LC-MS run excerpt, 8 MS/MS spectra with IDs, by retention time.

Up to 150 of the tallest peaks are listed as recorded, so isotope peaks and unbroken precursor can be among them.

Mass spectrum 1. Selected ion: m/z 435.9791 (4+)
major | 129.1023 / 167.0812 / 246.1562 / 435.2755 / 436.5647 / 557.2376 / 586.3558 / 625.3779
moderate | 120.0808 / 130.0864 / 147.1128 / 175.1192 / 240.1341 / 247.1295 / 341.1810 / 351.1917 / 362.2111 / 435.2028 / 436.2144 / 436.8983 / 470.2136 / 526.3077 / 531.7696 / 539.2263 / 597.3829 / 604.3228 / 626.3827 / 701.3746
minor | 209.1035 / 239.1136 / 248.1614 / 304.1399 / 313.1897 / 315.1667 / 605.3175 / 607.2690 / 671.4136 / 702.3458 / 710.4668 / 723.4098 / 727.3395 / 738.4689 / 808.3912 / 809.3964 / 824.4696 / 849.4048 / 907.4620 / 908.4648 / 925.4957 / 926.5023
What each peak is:
* 147.1128 = y(1)
* 586.3558 = y(6)
* 723.4098 = y(7)
* 362.2111 = y(7)++
* 824.4696 = y(8)
* 925.4957 = y(9)
* 129.1023 = y(1)-H2O
* 130.0864 = y(1)-NH3
* 557.2376 = b(5)-H2O
* 727.3395 = b(7)-H2O
* 315.1667 = int(EKG)
* 341.1810 = int(PTAA)
* 926.5023 = y(9) iso1
Plausible peptides:
1) EMEKGLGATTHPTAAVK (90%)
Probable second peptide in the scan: HANFHPGMLQR (3+), giving y(1) 175.1192, b(2) 209.1035, b(4) 470.2136, y(5) 604.3228, b(5) 607.2690, y(6) 701.3746

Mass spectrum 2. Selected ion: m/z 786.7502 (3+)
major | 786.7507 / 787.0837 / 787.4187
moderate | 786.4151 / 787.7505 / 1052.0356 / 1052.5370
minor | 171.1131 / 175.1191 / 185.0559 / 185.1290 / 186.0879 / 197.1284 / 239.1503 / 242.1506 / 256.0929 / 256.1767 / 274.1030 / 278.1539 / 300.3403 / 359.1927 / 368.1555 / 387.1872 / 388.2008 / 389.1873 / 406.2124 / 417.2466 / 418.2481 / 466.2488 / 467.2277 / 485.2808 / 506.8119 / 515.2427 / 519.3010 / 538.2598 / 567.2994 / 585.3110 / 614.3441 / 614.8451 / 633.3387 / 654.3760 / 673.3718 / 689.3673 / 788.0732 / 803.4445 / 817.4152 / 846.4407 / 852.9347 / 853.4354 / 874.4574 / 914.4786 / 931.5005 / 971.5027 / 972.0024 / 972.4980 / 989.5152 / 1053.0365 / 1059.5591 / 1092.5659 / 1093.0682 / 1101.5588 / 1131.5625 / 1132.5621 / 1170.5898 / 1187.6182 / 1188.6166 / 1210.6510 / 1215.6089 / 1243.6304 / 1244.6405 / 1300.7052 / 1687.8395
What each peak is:
* 175.1191 = y(1)
* 417.2466 = y(3)
* 614.3441 = y(10)++
* 852.9347 = y(15)++
* 1052.0356 = y(19)++
* 256.1767 = b(2)
* 278.1539 = b(5)++
* 654.3760 = b(6)
* 874.4574 = b(8)
* 466.2488 = b(9)++
* 1131.5625 = b(11)
* 971.5027 = b(18)++
* 1092.5659 = b(20)++
* 515.2427 = y(4)-NH3
* 1210.6510 = y(10)-NH3
* 1687.8395 = y(15)-NH3
* 239.1503 = b(2)-NH3
* 786.7507 = precursor+++
* 171.1131 = int(IG)
* 186.0879 = int(GQ)
* 242.1506 = int(QI)
* 418.2481 = y(3) iso1
* 614.8451 = y(10)++ iso1
* 787.0837 = precursor+++ iso1
* 787.4187 = precursor+++ iso2
* 787.7505 = precursor+++ iso3
* 853.4354 = y(15)++ iso1
* 972.0024 = b(18)++ iso1
* 972.4980 = b(18)++ iso2
* 1052.5370 = y(19)++ iso1
* 1053.0365 = y(19)++ iso2
* 1093.0682 = b(20)++ iso1
* 1132.5621 = b(11) iso1
Plausible peptides:
1) VRPCVVYGGAEIGQQIRDLER (90%)

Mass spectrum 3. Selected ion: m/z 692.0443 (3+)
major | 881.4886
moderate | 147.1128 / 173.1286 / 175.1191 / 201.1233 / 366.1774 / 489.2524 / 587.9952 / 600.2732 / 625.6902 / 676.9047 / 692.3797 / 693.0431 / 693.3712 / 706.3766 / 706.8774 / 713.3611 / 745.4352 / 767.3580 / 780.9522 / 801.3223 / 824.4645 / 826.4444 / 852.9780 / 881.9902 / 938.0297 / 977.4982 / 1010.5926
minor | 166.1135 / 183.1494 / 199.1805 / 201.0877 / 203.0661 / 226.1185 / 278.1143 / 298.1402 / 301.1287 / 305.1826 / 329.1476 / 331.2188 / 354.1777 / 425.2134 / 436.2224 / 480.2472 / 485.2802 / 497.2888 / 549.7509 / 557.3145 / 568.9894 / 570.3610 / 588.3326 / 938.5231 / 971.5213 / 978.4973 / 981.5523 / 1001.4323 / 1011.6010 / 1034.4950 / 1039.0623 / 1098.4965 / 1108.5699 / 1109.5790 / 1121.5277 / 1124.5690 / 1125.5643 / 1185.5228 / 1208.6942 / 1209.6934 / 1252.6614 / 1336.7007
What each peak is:
* 147.1128 = y(1)
* 570.3610 = y(5)
* 1010.5926 = y(9)
* 1208.6942 = y(11)
* 201.0877 = b(2)
* 329.1476 = b(4)
* 497.2888 = y(9)-NH3++
* 1011.6010 = y(9) iso1
* 1209.6934 = y(11) iso1
Plausible peptides:
1) AEAGIAPQQPTPETLPVINK (90%)

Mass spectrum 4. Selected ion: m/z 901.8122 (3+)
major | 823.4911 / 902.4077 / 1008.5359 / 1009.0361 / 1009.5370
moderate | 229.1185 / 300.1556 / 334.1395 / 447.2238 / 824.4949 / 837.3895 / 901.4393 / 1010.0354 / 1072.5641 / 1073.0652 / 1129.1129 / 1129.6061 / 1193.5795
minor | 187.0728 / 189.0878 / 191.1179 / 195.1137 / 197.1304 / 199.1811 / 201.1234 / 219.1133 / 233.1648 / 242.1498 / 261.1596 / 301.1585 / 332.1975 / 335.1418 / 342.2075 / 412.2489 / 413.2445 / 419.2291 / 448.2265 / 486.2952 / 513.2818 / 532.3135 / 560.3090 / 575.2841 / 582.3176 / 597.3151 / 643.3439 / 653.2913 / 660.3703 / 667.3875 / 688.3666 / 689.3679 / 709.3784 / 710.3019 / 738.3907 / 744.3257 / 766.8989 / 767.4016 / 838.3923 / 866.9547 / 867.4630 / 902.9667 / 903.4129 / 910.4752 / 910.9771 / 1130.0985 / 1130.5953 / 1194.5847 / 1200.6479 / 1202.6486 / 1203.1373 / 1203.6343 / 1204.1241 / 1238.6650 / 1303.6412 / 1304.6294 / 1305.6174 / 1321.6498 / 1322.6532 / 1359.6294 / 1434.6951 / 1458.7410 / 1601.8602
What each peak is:
* 823.4911 = y(8)
* 412.2489 = y(8)++
* 582.3176 = y(11)++
* 738.3907 = y(14)++
* 766.8989 = y(15)++
* 866.9547 = y(17)++
* 910.4752 = y(18)++
* 1008.5359 = y(20)++
* 1072.5641 = y(21)++
* 1129.1129 = y(22)++
* 1202.6486 = y(23)++
* 229.1185 = b(2)
* 300.1556 = b(3)
* 447.2238 = b(4)
* 560.3090 = b(5)
* 688.3666 = b(6)
* 1458.7410 = y(14)-NH3
* 201.1234 = a(2)
* 419.2291 = a(4)
* 532.3135 = a(5)
* 660.3703 = a(6)
* 187.0728 = int(DA)
* 191.1179 = int(AF-CO)
* 197.1304 = int(PV)
* 219.1133 = int(AF)
* 233.1648 = int(FL-CO)
* 242.1498 = int(LQ)
* 261.1596 = int(FL)
* 332.1975 = int(AFL)
* 334.1395 = int(DAF)
* 653.2913 = int(PSQPQD)
* 301.1585 = b(3) iso1
* 335.1418 = int(DAF) iso1
* 448.2265 = b(4) iso1
* 689.3679 = b(6) iso1
* 767.4016 = y(15)++ iso1
* 824.4949 = y(8) iso1
* 867.4630 = y(17)++ iso1
* 910.9771 = y(18)++ iso1
* 1009.0361 = y(20)++ iso1
* 1009.5370 = y(20)++ iso2
* 1010.0354 = y(20)++ iso3
* 1073.0652 = y(21)++ iso1
* 1129.6061 = y(22)++ iso1
* 1130.0985 = y(22)++ iso2
* 1130.5953 = y(22)++ iso3
Plausible peptides:
1) LDAFLQPVSSLGPSQPQDPAPVRGAR (90%)

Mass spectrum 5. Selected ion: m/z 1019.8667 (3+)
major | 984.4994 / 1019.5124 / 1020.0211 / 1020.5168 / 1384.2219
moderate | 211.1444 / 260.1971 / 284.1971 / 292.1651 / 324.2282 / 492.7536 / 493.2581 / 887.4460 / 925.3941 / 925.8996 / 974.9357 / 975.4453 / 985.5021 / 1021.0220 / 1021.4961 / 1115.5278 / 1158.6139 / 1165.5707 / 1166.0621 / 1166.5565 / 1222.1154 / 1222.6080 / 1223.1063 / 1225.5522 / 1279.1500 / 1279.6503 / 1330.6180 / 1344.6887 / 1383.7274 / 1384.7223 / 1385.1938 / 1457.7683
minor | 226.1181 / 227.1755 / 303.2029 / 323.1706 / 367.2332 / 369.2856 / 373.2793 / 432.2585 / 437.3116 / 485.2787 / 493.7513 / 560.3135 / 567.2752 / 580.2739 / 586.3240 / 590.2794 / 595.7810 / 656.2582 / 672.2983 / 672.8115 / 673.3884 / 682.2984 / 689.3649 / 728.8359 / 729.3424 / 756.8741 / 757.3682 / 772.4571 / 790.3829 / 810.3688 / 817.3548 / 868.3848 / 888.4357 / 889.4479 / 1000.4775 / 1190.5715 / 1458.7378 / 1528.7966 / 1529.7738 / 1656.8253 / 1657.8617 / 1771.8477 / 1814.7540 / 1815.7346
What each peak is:
* 432.2585 = y(3)
* 560.3135 = y(4)
* 673.3884 = y(5)
* 772.4571 = y(6)
* 1158.6139 = y(9)
* 1344.6887 = y(10)
* 1457.7683 = y(11)
* 1528.7966 = y(12)
* 1165.5707 = y(19)++
* 1222.1154 = y(20)++
* 1383.7274 = y(23)++
* 292.1651 = b(2)
* 1529.7738 = b(13)
* 485.2787 = b(4)-NH3
* 756.8741 = b(13)-NH3++
* 324.2282 = int(PII)
* 437.3116 = int(PIIL)
* 1166.0621 = y(19)++ iso1
* 1166.5565 = y(19)++ iso2
* 1222.6080 = y(20)++ iso1
* 1223.1063 = y(20)++ iso2
* 1384.2219 = y(23)++ iso1
* 1384.7223 = y(23)++ iso2
Plausible peptides:
1) YKPIILTDDQVDQALWEEQVLQKER (90%)

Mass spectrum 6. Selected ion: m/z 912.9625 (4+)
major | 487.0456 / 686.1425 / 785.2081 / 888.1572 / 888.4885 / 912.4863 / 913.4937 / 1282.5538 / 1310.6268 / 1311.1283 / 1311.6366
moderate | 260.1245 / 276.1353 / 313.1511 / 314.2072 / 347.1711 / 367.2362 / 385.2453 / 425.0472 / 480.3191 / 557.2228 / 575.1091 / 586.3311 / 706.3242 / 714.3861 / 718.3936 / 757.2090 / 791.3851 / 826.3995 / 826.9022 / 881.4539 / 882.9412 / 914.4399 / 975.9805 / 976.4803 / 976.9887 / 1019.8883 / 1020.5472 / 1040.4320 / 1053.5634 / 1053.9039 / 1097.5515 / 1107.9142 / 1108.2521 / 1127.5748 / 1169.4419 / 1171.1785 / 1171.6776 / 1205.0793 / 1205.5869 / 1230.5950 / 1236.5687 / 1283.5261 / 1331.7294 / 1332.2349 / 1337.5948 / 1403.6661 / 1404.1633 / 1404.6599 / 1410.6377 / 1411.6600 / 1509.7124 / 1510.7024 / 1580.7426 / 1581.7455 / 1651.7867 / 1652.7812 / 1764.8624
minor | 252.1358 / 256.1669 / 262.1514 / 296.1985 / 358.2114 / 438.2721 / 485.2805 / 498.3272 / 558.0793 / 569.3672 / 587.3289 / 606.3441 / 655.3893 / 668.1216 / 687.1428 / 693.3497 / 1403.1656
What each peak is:
* 1040.4320 = y(8)
* 1282.5538 = y(10)
* 1410.6377 = y(11)
* 1509.7124 = y(12)
* 1580.7426 = y(13)
* 1651.7867 = y(14)
* 826.3995 = y(14)++
* 1764.8624 = y(15)
* 882.9412 = y(15)++
* 975.9805 = y(16)++
* 1205.0793 = y(20)++
* 1310.6268 = y(22)++
* 1403.1656 = y(24)++
* 314.2072 = b(3)
* 385.2453 = b(4)
* 498.3272 = b(5)
* 569.3672 = b(6)
* 296.1985 = b(3)-H2O
* 367.2362 = b(4)-H2O
* 480.3191 = b(5)-H2O
* 256.1669 = int(ALA)
* 347.1711 = int(AFQ)
* 557.2228 = int(PNSEE)
* 826.9022 = y(14)++ iso1
* 976.4803 = y(16)++ iso1
* 976.9887 = y(16)++ iso2
* 1205.5869 = y(20)++ iso1
* 1311.1283 = y(22)++ iso1
* 1311.6366 = y(22)++ iso2
* 1403.6661 = y(24)++ iso1
* 1404.1633 = y(24)++ iso2
* 1404.6599 = y(24)++ iso3
* 1581.7455 = y(13) iso1
* 1652.7812 = y(14) iso1
Plausible peptides:
1) SILALAFQANPNSEEIWLAAVKLESENNEYER (90%)

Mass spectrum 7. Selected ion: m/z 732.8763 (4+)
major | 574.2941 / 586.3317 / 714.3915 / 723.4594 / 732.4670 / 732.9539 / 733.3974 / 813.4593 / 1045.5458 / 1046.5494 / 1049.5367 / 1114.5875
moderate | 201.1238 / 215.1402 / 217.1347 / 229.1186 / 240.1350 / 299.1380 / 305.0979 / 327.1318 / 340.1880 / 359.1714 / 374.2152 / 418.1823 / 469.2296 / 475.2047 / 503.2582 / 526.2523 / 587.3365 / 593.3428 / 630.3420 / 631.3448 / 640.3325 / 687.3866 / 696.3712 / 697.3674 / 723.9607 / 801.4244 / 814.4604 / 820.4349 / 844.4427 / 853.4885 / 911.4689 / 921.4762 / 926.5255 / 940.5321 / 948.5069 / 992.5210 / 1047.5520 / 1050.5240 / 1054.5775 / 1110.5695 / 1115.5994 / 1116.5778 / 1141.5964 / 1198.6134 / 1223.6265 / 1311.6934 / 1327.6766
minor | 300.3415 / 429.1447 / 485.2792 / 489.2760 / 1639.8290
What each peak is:
* 374.2152 = y(3)
* 503.2582 = y(4)
* 574.2941 = y(5)
* 687.3866 = y(6)
* 801.4244 = y(7)
* 948.5069 = y(8)
* 1045.5458 = y(9)
* 1114.5875 = b(10)
* 1639.8290 = b(15)
* 820.4349 = b(15)++
* 1141.5964 = y(10)-NH3
* 340.1880 = int(PLE)
* 359.1714 = int(PFN)
* 469.2296 = int(PLEE)
* 526.2523 = int(PLEEG)
* 1046.5494 = y(9) iso1
* 1047.5520 = y(9) iso2
* 1115.5994 = b(10) iso1
Plausible peptides:
1) MTLADIERIAPLEEGMLPFNLAEAQR (90%)

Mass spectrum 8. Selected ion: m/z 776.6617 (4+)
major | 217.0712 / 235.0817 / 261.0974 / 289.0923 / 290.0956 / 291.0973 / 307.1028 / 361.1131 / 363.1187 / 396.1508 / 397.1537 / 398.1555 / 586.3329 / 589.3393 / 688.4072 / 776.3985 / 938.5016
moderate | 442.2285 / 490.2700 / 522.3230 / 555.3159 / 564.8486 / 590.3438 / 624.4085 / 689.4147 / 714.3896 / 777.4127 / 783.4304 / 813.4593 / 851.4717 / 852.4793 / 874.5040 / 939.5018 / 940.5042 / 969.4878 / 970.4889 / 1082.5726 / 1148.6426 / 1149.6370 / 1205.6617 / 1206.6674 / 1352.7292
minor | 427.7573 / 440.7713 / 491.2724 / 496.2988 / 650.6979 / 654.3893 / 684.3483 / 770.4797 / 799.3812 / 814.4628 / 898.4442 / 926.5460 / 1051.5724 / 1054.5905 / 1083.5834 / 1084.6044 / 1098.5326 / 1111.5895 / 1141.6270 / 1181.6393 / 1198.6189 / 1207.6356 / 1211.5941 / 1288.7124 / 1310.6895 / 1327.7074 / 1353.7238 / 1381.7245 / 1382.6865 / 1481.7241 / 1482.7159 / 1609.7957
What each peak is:
* 490.2700 = y(4)
* 589.3393 = y(5)
* 688.4072 = y(6)
* 851.4717 = y(7)
* 938.5016 = y(8)
* 1148.6426 = y(10)
* 1205.6617 = y(11)
* 1352.7292 = y(12)
* 555.3159 = b(6)
* 654.3893 = b(7)
* 783.4304 = b(8)
* 969.4878 = b(10)
* 1082.5726 = b(11)
* 1181.6393 = b(12)
* 1310.6895 = b(13)
* 1381.7245 = b(14)
* 624.4085 = y(6)-CH4SO
* 874.5040 = y(8)-CH4SO
* 1353.7238 = a(14)
* 442.2285 = int(EALQ)
* 491.2724 = y(4) iso1
* 590.3438 = y(5) iso1
* 689.4147 = y(6) iso1
* 852.4793 = y(7) iso1
* 939.5018 = y(8) iso1
* 940.5042 = y(8) iso2
* 970.4889 = b(10) iso1
* 1083.5834 = b(11) iso1
* 1149.6370 = y(10) iso1
* 1206.6674 = y(11) iso1
Plausible peptides:
1) GLIDGVVEADLVEALQEFGPISYVVVM(ox)PK (99%)

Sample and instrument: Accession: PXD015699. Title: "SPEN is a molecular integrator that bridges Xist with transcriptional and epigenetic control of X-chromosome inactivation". The sample material stems from Mus musculus. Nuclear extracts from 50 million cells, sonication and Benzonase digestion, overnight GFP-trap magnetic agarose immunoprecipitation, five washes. Recorded for this sample: material: nuclear extract; extract: GFP-trap immunoprecipitate. Digest: trypsin. These are HCD spectra acquired on Q Exactive HF-X.